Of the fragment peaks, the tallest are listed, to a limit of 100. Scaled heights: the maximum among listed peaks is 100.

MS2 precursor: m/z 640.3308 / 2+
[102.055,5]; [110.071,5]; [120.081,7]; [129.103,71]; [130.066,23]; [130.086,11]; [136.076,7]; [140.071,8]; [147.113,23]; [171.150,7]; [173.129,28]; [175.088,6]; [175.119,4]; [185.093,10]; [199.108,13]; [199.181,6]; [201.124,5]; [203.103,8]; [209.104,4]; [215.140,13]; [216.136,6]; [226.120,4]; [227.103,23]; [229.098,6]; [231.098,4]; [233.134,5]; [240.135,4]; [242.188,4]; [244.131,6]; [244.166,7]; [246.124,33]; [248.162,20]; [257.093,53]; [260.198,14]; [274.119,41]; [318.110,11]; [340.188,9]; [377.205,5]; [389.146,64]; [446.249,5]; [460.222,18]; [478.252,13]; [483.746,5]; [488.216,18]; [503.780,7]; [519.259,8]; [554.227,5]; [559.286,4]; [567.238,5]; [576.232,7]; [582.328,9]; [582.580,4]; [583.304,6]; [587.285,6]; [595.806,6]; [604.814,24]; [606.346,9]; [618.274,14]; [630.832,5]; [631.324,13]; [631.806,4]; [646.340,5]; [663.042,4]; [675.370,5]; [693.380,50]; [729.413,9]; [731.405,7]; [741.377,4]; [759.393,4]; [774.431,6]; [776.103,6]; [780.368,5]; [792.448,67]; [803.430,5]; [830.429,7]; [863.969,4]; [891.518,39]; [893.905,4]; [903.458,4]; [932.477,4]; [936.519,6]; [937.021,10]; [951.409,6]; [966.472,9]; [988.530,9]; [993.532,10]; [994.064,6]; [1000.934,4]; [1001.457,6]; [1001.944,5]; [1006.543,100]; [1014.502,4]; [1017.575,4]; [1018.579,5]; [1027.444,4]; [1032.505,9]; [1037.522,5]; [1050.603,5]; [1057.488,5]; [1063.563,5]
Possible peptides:
1) AW[+15.9949]DVVSKTETK, probability 90%
PTMs: oxidation on W2
Molecular formula: C56H90N14O20
Calculated monoisotopic mass: 1278.6456 Da
Matched intensity: 57%
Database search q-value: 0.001
Peaks accounted for:
imm. E: 102.055
y1-H2O: 129.103
y1-NH3: 130.086
y1: 147.113
int(TE-CO): 203.103
int(SK): 216.136
int(TE): 231.098
a2: 246.124
y2: 248.162
b2: 274.119
int(W[+15.9949]D): 318.110
y3: 377.205
b3: 389.146
a4: 460.222
y4: 478.252
b4: 488.216
y9(2+): 503.780
a5: 559.286
b5: 587.285
y10-H2O(2+): 595.806
y10(2+): 604.814
y5: 606.346
precursor-H2O(2+): 631.324
y6-H2O: 675.370
y6: 693.380
y7-H2O: 774.431
y7: 792.448
y8: 891.518
b8: 903.458
y9-H2O: 988.530
y9: 1006.543
b9: 1032.505

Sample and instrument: Species in the dataset: Nitratidesulfovibrio vulgaris str. Hildenborough and Methanococcus maripaludis S2. Digestion protease: trypsin. The peptide ions were fragmented by HCD; the mass spectrometer was Orbitrap Exploris 480.